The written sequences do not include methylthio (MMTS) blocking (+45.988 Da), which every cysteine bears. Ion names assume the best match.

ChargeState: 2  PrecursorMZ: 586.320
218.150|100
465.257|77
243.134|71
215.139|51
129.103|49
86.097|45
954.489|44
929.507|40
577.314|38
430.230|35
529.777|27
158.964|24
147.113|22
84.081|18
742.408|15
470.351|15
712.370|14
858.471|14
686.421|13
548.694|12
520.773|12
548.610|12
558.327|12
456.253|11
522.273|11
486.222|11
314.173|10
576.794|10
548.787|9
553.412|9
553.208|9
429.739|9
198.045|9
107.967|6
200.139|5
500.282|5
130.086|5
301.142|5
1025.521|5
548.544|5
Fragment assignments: y2 (218.150); y9++ (465.257); b2 (243.134); a2 (215.139); y1-H2O (129.103); immonium L/I (86.097); b9 (954.489); y9 (929.507); precursor-H2O++ (577.314); y4 (430.230); y10++ (529.777); y1 (147.113); immonium K-NH3 (84.081); b7 (742.408); y8 (858.471); y6 (686.421); y10-H2O++ (520.773); y5 (558.327); y9-H2O++ (456.253); b5 (486.222); b3 (314.173); y8++ (429.739); y2-H2O (200.139); y1-NH3 (130.086); b10 (1025.521)
Best candidate: LEAGDKKPDAK - very strong, 99%
PTMs: none
Elemental formula: C50H86N14O18
Share of listed intensity explained: 83%
Backbone bonds with an ion: 8 of 10
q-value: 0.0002
Protein match: NADH dehydrogenase [ubiquinone] iron-sulfur protein 3, mitochondrial (NDUFS3, O75489)
Taxon: Homo sapiens
Measured neutral mass: 1170.625 Da
Order not shown by the fragments: G4-D5, P8-D9

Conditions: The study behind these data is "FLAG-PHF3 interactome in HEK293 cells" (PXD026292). The sample material stems from Homo sapiens. The peptides result from digestion with trypsin. The spectra come from Q Exactive, and fragmentation was by HCD.